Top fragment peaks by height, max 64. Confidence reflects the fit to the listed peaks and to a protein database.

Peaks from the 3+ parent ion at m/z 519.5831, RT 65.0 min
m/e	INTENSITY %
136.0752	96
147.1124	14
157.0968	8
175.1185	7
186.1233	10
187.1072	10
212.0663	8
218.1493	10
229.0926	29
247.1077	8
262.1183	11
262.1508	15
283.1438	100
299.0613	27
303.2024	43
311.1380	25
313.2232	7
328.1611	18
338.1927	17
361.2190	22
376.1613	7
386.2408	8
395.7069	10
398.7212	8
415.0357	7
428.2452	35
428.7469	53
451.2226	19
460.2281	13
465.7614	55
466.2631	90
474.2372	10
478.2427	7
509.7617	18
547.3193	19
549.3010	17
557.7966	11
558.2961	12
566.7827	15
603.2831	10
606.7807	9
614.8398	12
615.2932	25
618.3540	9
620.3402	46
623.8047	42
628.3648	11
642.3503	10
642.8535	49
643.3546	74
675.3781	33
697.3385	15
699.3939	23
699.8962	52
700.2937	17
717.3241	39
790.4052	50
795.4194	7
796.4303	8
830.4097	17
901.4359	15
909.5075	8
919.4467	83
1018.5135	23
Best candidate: YFNNVEDGAK[Carboxymethyl]VSR 0.75; or something unlisted 0.25
Measured neutral mass: 1555.727 Da
Assignments: Y immonium 136.0752, y1 175.1185, int. VS 187.1072, int. NN 229.0926, int. FN 262.1183, y2 262.1508, a2 283.1438, b2 311.1380, int. NNV 328.1611, y6++ 338.1927, y3 361.2190, int. FNN 376.1613, y7++ 395.7069, y8-H2O++ 451.2226, y8++ 460.2281, y9++ 509.7617, y4 547.3193, y10++ 566.7827, y11-NH3++ 615.2932, y5 618.3540, y11++ 623.8047, y6 675.3781, y12++ 697.3385, y7 790.4052, y8-H2O 901.4359, y8 919.4467, y9 1018.5135

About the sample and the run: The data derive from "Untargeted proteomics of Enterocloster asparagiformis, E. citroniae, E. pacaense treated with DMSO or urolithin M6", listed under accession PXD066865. Experimental condition: material: cell lysate; treatment: vehicle (DMSO); time: 4 h. Proteins were digested with trypsin. Instrument of acquisition: Orbitrap Fusion.